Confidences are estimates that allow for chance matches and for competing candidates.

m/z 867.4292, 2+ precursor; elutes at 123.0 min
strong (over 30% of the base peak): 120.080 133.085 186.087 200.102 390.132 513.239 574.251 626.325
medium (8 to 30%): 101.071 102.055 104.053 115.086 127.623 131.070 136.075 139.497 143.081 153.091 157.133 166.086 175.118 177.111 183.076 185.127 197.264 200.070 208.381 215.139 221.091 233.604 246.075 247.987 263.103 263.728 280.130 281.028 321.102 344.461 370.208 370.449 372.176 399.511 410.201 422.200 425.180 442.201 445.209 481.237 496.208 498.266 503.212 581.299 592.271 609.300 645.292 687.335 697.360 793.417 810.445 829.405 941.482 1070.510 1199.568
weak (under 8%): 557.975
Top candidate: AQQNAIALMEEIAANF
Confidence: 99%
Mass error: -0.9 ppm | Intensity explained: 46% | Backbone bonds with an ion: 12 of 15 | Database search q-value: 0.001 | From protein: Glycerol-3-phosphate acyltransferase (plsB, P58130) | Observed mass: 1732.844 Da | Specificity: one end was not made by the enzyme | Order not shown by the fragments: A1-Q2, Q3-N4
Fragment annotation:
y1 166.086
y2 280.130
y4 422.200
b2 200.102
b4 442.201
b5 513.239
b6 626.325
b7 697.360
b8 810.445
b9 941.482
b10 1070.510
b11 1199.568
y2-NH3 263.103
b2-NH3 183.076
b4-NH3 425.180
b5-NH3 496.208
b6-NH3 609.300
b8-NH3 793.417
int(NAIA) 370.208
int(EEI) 372.176
int(MEE) 390.132
int(ALME) 445.209
int(LMEE) 503.212
Imm-Q 101.071
Imm-E 102.055
Imm-M 104.053
Imm-F 120.080

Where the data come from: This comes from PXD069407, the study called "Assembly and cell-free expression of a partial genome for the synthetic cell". Experimental condition: material: cell-free expression reaction (PURE system); time: 16 h at 37 °C; extract: tryptic digest. Cleaved with trypsin. The instrument in this experiment was Q Exactive.